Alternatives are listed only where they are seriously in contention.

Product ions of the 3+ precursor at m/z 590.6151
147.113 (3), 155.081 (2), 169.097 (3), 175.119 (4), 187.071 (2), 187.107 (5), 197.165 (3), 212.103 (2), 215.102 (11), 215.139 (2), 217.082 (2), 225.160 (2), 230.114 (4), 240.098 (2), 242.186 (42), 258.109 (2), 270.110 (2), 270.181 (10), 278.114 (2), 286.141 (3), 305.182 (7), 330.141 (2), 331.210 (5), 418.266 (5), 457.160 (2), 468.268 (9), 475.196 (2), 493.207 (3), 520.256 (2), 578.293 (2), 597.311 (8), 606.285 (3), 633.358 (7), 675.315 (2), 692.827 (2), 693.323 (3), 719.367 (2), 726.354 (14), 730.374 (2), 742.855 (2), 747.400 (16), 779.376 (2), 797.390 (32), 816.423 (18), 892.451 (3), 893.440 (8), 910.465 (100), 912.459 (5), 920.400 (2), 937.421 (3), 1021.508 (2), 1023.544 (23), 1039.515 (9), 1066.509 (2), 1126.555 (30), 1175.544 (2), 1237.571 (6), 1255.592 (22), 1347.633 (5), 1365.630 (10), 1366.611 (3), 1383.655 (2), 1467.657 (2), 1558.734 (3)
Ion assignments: [(175.12, "y1"), (331.21, "y3"), (468.27, "y4"), (597.31, "y5"), (726.35, "y6"), (797.39, "y7"), (910.47, "y8"), (1039.52, "y9"), (520.26, "y9++"), (1126.56, "y10"), (1255.59, "y11"), (1383.66, "y12"), (742.86, "y13++"), (215.10, "b2"), (286.14, "b3"), (779.38, "y7-H2O"), (892.45, "y8-H2O"), (893.44, "y8-NH3"), (1021.51, "y9-H2O"), (1237.57, "y11-H2O"), (1365.63, "y12-H2O"), (1366.61, "y12-NH3"), (1467.66, "y13-NH3"), (187.11, "a2"), (187.07, "int DA"), (212.10, "int TQ-H2O"), (217.08, "int ES"), (230.11, "int TQ"), (240.10, "int QE-H2O"), (258.11, "int QE")]
Ranked matches:
1) VDATQESELAEEHGVR, 0.99
Formula: C72H116N22O30 | Monoisotopic mass: 1768.8228 Da | Intensity explained: 62% | Backbone bonds with an ion: 13 of 15 | Order taken from the database: V1-D2, G14-V15

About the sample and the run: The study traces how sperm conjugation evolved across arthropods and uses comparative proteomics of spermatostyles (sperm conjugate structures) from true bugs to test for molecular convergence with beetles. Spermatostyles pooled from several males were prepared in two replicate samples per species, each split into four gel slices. Conditions of this sample: organism: Cuerna striata; material: spermatostyles (pooled from several males); extract: SDS-PAGE gel slice, in-gel tryptic digest; fraction: gel slice 2. Digestion: trypsin. Spectrometer: Orbitrap Fusion Lumos.